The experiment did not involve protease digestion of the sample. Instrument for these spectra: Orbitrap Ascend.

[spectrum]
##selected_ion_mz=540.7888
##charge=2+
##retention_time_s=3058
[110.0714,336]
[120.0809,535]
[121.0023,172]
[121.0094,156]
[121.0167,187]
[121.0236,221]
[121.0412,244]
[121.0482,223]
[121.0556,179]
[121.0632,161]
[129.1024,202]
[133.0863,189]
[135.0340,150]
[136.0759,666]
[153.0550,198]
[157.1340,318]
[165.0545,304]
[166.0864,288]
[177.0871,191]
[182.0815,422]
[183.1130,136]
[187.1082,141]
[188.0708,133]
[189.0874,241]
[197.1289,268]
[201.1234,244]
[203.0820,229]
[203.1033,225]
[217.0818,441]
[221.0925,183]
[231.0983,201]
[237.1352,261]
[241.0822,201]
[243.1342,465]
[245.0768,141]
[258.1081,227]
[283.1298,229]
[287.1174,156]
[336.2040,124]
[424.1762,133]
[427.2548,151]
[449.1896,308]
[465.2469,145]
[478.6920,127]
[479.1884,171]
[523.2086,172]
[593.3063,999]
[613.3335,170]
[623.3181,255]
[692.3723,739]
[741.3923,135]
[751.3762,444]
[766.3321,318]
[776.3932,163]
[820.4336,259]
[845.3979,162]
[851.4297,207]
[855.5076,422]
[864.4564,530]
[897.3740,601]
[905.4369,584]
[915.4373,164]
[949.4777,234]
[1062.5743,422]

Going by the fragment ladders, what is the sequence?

Precursor neutral mass is 1079.563 Da (m/z 540.7888, charge state 2+).

For the b series, read from the N-terminus and start from a proton (1.007):
b2 237.1352: +236.1279 = a gap consistent with H + V
b3 336.2040: +99.0688 = V
b4 465.2469: +129.0429 = E
b5 593.3063: +128.0594 = Q
b6 692.3723: +99.0660 = V
b7 820.4336: +128.0613 = Q
b8 949.4777: +129.0441 = E
Remainder from the last b ion to MH+ minus water: 113.08 = L/I

That gives (236.1279 Da)VEQVQEL; these steps do not settle the rest. Leu and Ile weigh the same, so both are written L.

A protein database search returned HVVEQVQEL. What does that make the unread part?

Gap 236.1279 -> HV (236.127)
Whole peptide: calculated 1079.561 Da, measured 1079.563.

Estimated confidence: 0.99
Labelled peaks:
b5 593.3063
b6 692.3723
y2-H2O 243.1342
imm H 110.0714
b2 237.1352
b7 820.4336
b8 949.4777
b4 465.2469
b3 336.2040